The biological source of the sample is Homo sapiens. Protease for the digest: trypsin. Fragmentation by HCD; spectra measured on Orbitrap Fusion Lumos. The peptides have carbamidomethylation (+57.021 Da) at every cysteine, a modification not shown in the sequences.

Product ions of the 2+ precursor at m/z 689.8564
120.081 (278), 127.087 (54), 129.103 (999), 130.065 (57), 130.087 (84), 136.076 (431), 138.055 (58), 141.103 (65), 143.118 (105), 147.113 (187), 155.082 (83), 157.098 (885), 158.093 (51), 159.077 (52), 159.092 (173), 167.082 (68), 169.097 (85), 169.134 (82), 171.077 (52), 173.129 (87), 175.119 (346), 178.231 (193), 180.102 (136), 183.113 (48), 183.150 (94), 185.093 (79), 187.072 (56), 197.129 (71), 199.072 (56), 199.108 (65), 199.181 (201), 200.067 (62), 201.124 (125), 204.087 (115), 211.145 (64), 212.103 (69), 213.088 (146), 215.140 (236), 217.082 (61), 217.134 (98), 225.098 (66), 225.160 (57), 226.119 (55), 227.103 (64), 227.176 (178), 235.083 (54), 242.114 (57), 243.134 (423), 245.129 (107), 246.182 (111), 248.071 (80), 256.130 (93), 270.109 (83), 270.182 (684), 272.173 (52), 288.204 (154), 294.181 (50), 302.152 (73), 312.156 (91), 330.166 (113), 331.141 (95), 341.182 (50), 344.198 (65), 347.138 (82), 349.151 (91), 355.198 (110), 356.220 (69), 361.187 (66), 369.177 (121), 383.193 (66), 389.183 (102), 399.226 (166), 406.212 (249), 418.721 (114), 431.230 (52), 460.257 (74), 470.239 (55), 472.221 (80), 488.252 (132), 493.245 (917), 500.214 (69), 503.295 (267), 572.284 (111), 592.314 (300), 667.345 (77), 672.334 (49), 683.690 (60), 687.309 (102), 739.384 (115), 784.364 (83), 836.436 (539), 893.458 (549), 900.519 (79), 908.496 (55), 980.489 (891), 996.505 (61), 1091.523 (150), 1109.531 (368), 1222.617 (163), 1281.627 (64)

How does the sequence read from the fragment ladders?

With m/z 689.8564 and charge 2+, the precursor has a neutral mass of 1377.698 Da.

Stepping through the y ions from the C-terminus, beginning from water plus a proton (19.018):
y1 147.113: +128.095 = K
y2 246.182: +99.069 = V
y3 406.212: +160.030 = C(+57.02)
y4 493.245: +87.033 = S
y5 592.314: +99.069 = V
y6 739.384: +147.070 = F
y7 836.436: +97.052 = P
y8 893.458: +57.022 = G
y9 980.489: +87.031 = S
y10 1109.531: +129.042 = E
y11 1222.617: +113.086 = L/I
Step from the last y ion to MH+: 156.09 = possibly R, or G + V (order not shown)

b ladder, starting at 1.007 for a proton, read from the N-terminus:
b(n) 157.098: +156.091 = possibly R, or G + V (order not shown)
b(n) 270.182: +113.084 = L/I
b(n) 399.226: +129.044 = E

So far the sequence reads [156.091]LESGPFVSCVK, with masses in place of the unread parts. L stands for leucine or isoleucine, which have the same mass.

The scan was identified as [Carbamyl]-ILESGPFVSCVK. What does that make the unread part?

The gap of 156.091 is [Carbamyl]-I, calculated 156.090.
The whole peptide comes to 1377.696 Da, against 1377.698 measured.

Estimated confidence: 85%
Annotation: 129.103 a1; 493.245 y4; 980.489 y9; 157.098 b1; 270.182 b2; 893.458 y8; 836.436 y7; 243.134 int LE; 1109.531 y10; 592.314 y5; 120.081 imm. F; 406.212 y3; 215.140 int LE-CO; 147.113 y1; 399.226 b3; 1222.617 y11; 1091.523 y10-H2O; 739.384 y6; 418.721 y7^2; 330.166 int LES; 246.182 y2; 245.129 int PF; 389.183 y3-NH3; 217.134 int PF-CO; 312.156 int LES-H2O; 130.087 y1-NH3; 155.082 int GP; 347.138 int VSC; 248.071 int SC; 302.152 int GPF; 361.187 y6-H2O^2; 344.198 int PFV; 217.082 int ES; 242.114 int SGP; 199.072 int ES-H2O; 127.087 int GP-CO; 431.230 int PFVS